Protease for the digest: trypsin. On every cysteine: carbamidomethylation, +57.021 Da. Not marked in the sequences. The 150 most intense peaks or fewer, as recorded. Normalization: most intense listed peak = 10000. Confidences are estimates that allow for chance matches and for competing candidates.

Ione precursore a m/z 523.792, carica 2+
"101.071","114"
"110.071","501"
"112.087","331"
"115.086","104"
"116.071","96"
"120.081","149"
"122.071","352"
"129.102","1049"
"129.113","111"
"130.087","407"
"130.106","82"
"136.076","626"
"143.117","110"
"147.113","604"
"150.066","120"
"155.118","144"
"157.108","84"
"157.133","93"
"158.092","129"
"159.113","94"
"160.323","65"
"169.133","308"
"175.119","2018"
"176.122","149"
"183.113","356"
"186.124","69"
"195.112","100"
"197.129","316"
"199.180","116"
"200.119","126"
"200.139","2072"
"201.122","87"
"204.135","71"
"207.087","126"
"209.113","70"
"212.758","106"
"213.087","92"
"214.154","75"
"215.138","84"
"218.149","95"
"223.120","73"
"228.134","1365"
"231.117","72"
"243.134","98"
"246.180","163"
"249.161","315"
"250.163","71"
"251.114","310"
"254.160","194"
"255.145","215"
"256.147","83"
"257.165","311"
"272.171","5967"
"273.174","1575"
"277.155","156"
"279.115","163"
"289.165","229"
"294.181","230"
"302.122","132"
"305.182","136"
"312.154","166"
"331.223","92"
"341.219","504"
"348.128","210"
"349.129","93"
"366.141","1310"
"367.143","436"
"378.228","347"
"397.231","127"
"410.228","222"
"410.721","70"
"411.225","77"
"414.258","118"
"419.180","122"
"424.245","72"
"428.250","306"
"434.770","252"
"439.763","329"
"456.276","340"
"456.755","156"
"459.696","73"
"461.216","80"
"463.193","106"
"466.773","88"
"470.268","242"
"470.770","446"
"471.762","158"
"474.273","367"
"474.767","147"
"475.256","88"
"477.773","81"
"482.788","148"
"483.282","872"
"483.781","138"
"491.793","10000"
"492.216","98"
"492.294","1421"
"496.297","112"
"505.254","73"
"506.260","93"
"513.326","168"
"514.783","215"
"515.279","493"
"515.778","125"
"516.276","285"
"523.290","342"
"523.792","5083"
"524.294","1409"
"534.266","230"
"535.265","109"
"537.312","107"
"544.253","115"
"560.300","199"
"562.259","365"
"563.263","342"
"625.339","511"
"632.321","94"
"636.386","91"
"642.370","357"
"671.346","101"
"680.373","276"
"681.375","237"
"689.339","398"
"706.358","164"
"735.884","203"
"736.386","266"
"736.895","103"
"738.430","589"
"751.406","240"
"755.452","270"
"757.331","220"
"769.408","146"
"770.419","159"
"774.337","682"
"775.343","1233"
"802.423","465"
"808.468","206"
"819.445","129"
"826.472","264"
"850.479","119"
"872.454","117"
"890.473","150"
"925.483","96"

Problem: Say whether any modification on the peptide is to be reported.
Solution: Yes - oxidation on M6.

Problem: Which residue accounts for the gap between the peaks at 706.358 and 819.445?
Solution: Gap 113.087: leucine or isoleucine (L/I), residue mass 113.084.

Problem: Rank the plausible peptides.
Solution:
* NLIEVM(ox)RR [95%]

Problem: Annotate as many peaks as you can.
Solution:
m/z 491.793: parent-CH4SO++
m/z 523.792: parent++
m/z 200.139: a2
m/z 175.119: y1
m/z 492.294: parent-CH4SO++ 13C
m/z 524.294: parent++ 13C
m/z 228.134: b2
m/z 341.219: b3
m/z 515.279: parent-NH3++
m/z 802.423: y6-NH3
m/z 689.339: y5-NH3
m/z 642.370: y5-CH4SO
m/z 378.228: y6-CH4SO++
m/z 112.087: immonium R-NH3
m/z 257.165: y4-CH4SO++
m/z 755.452: y6-CH4SO
m/z 434.770: y7-CH4SO++
m/z 470.268: b4
m/z 289.165: y4++
m/z 410.228: y6++
m/z 514.783: parent-H2O++
m/z 808.468: b7-CH4SO
m/z 560.300: y4-NH3
m/z 513.326: y4-CH4SO
m/z 706.358: y5
m/z 176.122: y1 13C
m/z 158.092: y1-NH3
m/z 819.445: y6
m/z 515.778: parent-NH3++ 13C
m/z 414.258: y3-CH4SO
m/z 872.454: b7
m/z 129.113: immonium R
m/z 331.223: y2
m/z 466.773: y7++
m/z 157.108: y1-H2O